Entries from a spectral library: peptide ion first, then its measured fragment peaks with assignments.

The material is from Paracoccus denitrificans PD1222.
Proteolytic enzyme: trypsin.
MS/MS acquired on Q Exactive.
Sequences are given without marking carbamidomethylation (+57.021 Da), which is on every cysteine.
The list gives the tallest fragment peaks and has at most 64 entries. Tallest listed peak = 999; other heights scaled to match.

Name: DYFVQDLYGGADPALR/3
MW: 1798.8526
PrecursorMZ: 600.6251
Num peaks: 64
129.066 92 internal GA
129.103 62
130.087 29
136.076 832 immonium Y
136.086 29
141.066 64
147.113 56
158.093 77 y1-NH3
169.098 27 internal PA
171.113 54
173.092 27
173.129 31
175.119 304 y1
183.150 55
186.088 60 internal GGA
187.071 76 internal AD
196.145 164
197.129 166
199.181 28
201.124 72 internal DL-CO
214.155 202
219.150 86 internal FV-CO
221.092 29 internal YG
224.140 72
228.135 34 internal VQ
228.650 83 y4²⁺
229.119 35 internal DL
233.092 28
242.150 58
244.093 136 internal QD
247.144 53 internal FV
251.103 531 a2
279.097 201 b2
288.204 161 y2
343.163 117 internal VQD
357.178 34 internal QDL
359.242 32 y3
365.183 60
410.204 66
411.191 83
417.244 59
426.167 220 b3
456.293 999 y4
490.233 60 internal FVQD
501.771 82
525.236 61 b4
546.292 125
571.322 125 y5
585.336 31
591.331 167
623.277 27
659.375 220
699.377 127 y7
734.425 31
756.401 466 y8
765.420 26
768.321 35 b6
772.461 110
852.350 33
887.487 113
919.466 170 y9
958.523 292
1002.524 56
1148.584 27
How sure: near certain

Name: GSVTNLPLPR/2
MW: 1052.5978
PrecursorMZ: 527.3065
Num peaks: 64
73.085 27
74.061 33 immonium T
84.045 36
84.081 54
86.097 191 immonium L/I
87.056 26 immonium N
102.055 31
104.053 23
110.072 28
117.066 42 a2
120.081 63
127.050 31 b2-H2O
129.102 70
130.065 22
130.086 23
136.076 82
141.103 23
145.061 51 b2
147.113 22
159.113 30 internal SV-CO
173.129 42 internal VT-CO
175.119 83 y1
183.113 27 internal VT-H2O
187.108 21 internal SV
198.124 49
200.140 34 internal NL-CO
201.124 73 internal VT
207.113 35
211.145 31 internal LP
216.098 136 internal TN
218.150 23
226.119 243 b3-H2O
228.135 32 internal NL
244.130 56 b3
255.146 133 y2-NH3
270.145 21
272.172 195 y2
315.166 38 internal VTN
327.166 54 b4-H2O
329.181 38 internal TNL
345.177 73 b4
385.257 39 y3
396.188 37
406.172 25
424.182 67
441.208 25 b5-H2O
442.194 23 b5-NH3
465.283 29 y4-NH3
468.242 34
482.309 999 y4
490.279 29 y9-NH3²⁺
537.269 30
554.299 22 b6-H2O
555.275 37 b6-NH3
572.304 27 b6
581.331 32
595.393 185 y5
652.331 22 b7-NH3
692.407 24 y6-NH3
709.436 286 y6
793.456 35 y7-NH3
810.483 416 y7
882.382 20
909.550 33 y8
How sure: near certain